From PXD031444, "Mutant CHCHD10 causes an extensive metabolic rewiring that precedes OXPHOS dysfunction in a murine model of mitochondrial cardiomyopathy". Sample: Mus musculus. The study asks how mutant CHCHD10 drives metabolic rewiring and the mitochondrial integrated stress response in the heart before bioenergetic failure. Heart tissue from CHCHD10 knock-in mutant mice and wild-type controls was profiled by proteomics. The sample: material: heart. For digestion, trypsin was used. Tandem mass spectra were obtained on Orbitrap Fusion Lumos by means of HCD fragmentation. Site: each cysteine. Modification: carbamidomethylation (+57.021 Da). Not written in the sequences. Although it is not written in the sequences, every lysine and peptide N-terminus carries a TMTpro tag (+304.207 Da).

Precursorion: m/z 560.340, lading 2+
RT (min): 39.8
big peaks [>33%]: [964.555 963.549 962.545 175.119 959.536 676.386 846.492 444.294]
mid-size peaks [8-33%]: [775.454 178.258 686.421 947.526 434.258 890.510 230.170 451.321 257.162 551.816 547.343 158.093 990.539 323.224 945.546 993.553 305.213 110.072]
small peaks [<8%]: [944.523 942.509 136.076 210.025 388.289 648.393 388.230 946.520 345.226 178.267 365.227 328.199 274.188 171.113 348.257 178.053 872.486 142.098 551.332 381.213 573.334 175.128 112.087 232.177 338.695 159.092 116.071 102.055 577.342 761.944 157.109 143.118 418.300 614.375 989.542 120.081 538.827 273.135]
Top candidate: ELEVAVR
Match confidence: almost certain
Modifications: only the fixed ones | Molecular formula: C43[13C]7H87N11[15N]2O15 | Theoretical neutral mass: 1118.6620 Da | Matched intensity: 35% | Backbone bonds with an ion: 6 of 6 | Species: Mus musculus | Observed mass: 1118.665 Da
Fragment ions: 175.119 -> y1 | 676.386 -> b3 | 846.492 -> b5 | 444.294 -> y4 | 775.454 -> b4 | 686.421 -> y6 | 434.258 -> b1 | 257.162 -> y2-NH3 | 547.343 -> b2 | 158.093 -> y1-NH3 | 305.213 -> intact tag | 648.393 -> a3 | 345.226 -> y3 | 328.199 -> y3-NH3 | 274.188 -> y2 | 551.332 -> p-H2O^2 | 573.334 -> y5 | 112.087 -> imm(R-NH3) | 102.055 -> imm(E) | 157.109 -> y1-H2O